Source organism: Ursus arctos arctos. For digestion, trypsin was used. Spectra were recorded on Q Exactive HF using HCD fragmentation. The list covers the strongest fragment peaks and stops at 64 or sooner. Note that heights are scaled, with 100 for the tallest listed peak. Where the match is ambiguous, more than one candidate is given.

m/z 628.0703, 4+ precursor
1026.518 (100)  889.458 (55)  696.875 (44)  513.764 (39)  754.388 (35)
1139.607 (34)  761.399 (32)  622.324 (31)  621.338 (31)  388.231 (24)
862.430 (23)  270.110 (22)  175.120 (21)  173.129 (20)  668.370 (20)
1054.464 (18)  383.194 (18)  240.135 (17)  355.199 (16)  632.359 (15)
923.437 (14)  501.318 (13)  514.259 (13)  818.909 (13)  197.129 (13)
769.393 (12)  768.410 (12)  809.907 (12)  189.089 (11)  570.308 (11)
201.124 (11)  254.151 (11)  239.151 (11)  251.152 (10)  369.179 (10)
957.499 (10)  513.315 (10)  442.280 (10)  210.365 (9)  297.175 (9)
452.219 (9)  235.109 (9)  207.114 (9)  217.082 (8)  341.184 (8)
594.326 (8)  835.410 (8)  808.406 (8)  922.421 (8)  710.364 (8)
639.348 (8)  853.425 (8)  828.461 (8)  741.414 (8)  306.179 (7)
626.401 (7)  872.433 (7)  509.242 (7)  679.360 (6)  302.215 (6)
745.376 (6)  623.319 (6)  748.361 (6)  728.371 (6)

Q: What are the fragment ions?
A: y1 = 175.120, y4 = 388.231, y5 = 501.318, y6 = 632.359, y7 = 761.399, y8 = 889.458, y9 = 1026.518, y9++ = 513.764, y10 = 1139.607, y10++ = 570.308, y12++ = 668.370, y13++ = 696.875, y14++ = 754.388, y15++ = 818.909, y16++ = 862.430, b6 = 639.348, y8-NH3 = 872.433, y14-H2O++ = 745.376, y15-H2O++ = 809.907, y16-H2O++ = 853.425, b2-H2O = 239.151, b2-NH3 = 240.135, b4-NH3 = 452.219, b5-NH3 = 509.242, b6-H2O = 621.338, b6-NH3 = 622.324, b7-H2O = 768.410, b7-NH3 = 769.393, SE-CO internal = 189.089, PV internal = 197.129, FS-CO internal = 207.114, SE internal = 217.082, FS internal = 235.109, IH internal = 251.152, GPV internal = 254.151, PDG internal = 270.110, KPD internal = 341.184, DGPV internal = 369.179, PDGI internal = 383.194

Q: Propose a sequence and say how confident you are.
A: {"QKPDGIFSEDGPVIHQEMIGGVR": "99%"}

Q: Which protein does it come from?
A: Complement C3 (C3, A0A8M1FPW0, Ursus maritimus), residues 1113 to 1135 (shared; other genes: 1).

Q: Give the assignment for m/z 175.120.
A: What appears at m/z 175.120 is y1, namely the last residue (R), charge 1+.

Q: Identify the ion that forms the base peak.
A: The signal at m/z 1026.518 corresponds to y9, namely the last 9 residues (HQEMIGGVR), charge 1+.